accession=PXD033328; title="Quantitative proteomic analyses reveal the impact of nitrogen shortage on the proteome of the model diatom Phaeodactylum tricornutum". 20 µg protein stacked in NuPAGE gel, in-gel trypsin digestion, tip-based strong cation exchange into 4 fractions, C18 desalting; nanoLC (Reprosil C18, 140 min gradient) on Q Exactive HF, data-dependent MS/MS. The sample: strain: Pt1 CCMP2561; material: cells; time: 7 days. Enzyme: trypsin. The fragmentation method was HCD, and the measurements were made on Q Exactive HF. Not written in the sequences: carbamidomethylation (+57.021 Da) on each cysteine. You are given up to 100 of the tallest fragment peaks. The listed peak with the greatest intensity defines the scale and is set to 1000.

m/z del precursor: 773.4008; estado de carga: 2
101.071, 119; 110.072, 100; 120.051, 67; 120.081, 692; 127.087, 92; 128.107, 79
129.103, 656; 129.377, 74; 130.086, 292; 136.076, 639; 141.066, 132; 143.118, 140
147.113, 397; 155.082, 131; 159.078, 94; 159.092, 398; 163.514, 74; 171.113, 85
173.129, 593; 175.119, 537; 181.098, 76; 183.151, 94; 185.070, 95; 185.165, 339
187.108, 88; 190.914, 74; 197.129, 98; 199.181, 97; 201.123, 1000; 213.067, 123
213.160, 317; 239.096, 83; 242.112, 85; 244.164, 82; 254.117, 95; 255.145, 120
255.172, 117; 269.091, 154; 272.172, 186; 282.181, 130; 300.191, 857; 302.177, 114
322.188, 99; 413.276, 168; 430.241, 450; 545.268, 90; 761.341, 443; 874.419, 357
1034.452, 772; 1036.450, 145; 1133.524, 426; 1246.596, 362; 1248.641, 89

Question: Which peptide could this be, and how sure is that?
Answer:
1) SLVLVCLSEDASPR	99%

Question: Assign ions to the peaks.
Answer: 201.123 is b2; 300.191 is b3; 1034.452 is y9; 173.129 is a2; 175.119 is y1; 430.241 is y4; 761.341 is y7; 1133.524 is y10; 874.419 is y8; 185.165 is int(LV-CO); 213.160 is int(LV); 272.172 is y2; 413.276 is b4; 141.066 is int(AS-H2O); 282.181 is b3-H2O; 255.145 is y2-NH3; 159.078 is int(AS); 545.268 is y5